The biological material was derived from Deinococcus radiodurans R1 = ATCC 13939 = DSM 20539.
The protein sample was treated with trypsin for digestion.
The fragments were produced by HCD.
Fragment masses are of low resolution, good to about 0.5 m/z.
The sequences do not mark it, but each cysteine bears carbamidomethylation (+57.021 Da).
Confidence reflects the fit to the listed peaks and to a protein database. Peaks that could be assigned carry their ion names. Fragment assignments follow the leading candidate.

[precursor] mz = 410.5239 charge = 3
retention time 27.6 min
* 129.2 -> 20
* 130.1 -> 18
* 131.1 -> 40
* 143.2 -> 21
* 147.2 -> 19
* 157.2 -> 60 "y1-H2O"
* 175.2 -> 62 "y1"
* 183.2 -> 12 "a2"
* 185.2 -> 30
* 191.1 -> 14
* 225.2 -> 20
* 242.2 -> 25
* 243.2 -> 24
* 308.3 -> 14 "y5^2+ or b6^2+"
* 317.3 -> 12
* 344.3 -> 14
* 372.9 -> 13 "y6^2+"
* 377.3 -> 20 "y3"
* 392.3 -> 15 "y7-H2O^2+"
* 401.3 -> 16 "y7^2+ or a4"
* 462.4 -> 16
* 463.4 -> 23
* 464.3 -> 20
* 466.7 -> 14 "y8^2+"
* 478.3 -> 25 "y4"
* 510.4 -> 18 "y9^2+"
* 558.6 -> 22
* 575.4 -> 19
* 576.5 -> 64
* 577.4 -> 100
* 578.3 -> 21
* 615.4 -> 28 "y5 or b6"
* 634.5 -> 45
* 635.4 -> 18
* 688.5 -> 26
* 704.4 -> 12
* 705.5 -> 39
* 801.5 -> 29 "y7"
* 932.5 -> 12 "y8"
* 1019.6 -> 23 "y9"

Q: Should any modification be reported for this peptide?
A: No, none to report.

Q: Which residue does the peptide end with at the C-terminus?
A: R, arginine.

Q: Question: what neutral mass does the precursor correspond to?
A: 1228.550 Da = 3 × (m/z − 1.00728).

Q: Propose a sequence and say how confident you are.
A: LPSMGEHTSDR - 0.99

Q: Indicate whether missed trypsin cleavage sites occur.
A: Zero missed sites.